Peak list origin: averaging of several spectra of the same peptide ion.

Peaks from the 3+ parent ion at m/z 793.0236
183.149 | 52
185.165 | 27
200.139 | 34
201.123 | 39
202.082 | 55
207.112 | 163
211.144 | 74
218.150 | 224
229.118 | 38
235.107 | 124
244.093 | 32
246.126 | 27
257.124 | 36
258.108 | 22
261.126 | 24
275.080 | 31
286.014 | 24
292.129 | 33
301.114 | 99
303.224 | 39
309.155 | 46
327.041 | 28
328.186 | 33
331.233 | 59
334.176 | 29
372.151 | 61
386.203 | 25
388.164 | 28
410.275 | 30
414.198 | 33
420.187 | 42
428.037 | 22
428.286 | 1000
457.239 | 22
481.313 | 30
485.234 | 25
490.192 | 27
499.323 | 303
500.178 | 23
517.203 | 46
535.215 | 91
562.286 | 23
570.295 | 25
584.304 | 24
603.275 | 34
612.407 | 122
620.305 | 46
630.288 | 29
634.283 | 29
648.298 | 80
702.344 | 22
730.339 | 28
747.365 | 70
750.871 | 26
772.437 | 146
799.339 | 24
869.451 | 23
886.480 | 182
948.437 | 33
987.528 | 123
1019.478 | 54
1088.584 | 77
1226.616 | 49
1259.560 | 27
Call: YAGQDIVSNASC(+57.02)TT(+79.97)NCLAPLAK
Confidence in the match: low, 45%
Other candidates: YAGQDIVSNASC(+57.02)T(+79.97)TNCLAPLAK - low, 40%; YAGQDIVSNAS(+79.97)C(+57.02)TTNCLAPLAK - very low, 15%
Localization is not certain.
Protein match: Glyceraldehyde-3-phosphate dehydrogenase A (gapA, P0A9B2)
Organism: Escherichia coli
Fragment annotation for the leading candidate:
183.149 | 52 [internal PL-CO]
185.165 | 27 [n/a]
200.139 | 34 [y2-H2O]
201.123 | 39 [y2-NH3]
202.082 | 55 [internal SN]
207.112 | 163 [a2]
211.144 | 74 [internal PL]
218.150 | 224 [y2]
229.118 | 38 [internal DI]
235.107 | 124 [b2]
244.093 | 32 [internal QD]
246.126 | 27 [n/a]
257.124 | 36 [internal AGQ]
258.108 | 22 [n/a]
261.126 | 24 [n/a]
275.080 | 31 [n/a]
286.014 | 24 [n/a]
292.129 | 33 [b3]
301.114 | 99 [internal GQD]
303.224 | 39 [n/a]
309.155 | 46 [n/a]
327.041 | 28 [n/a]
328.186 | 33 [internal DIV]
331.233 | 59 [y3]
334.176 | 29 [n/a]
372.151 | 61 [internal AGQD]
386.203 | 25 [n/a]
388.164 | 28 [n/a]
410.275 | 30 [y4-H2O]
414.198 | 33 [internal GQDI]
420.187 | 42 [b4]
428.037 | 22 [n/a]
428.286 | 1000 [y4]
457.239 | 22 [n/a]
481.313 | 30 [n/a]
485.234 | 25 [n/a]
490.192 | 27 [n/a]
499.323 | 303 [y5]
500.178 | 23 [n/a]
517.203 | 46 [b5-H2O]
535.215 | 91 [b5]
562.286 | 23 [n/a]
570.295 | 25 [n/a]
584.304 | 24 [n/a]
603.275 | 34 [n/a]
612.407 | 122 [y6]
620.305 | 46 [a6]
630.288 | 29 [b6-H2O]
634.283 | 29 [n/a]
648.298 | 80 [b6]
702.344 | 22 [n/a]
730.339 | 28 [b7-NH3]
747.365 | 70 [b7]
750.871 | 26 [n/a]
772.437 | 146 [n/a]
799.339 | 24 [n/a]
869.451 | 23 [n/a]
886.480 | 182 [n/a]
948.437 | 33 [b9]
987.528 | 123 [n/a]
1019.478 | 54 [b10]
1088.584 | 77 [n/a]
1226.616 | 49 [n/a]
1259.560 | 27 [n/a]

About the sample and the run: Species of origin: Escherichia coli. Tandem mass spectra were obtained by HCD.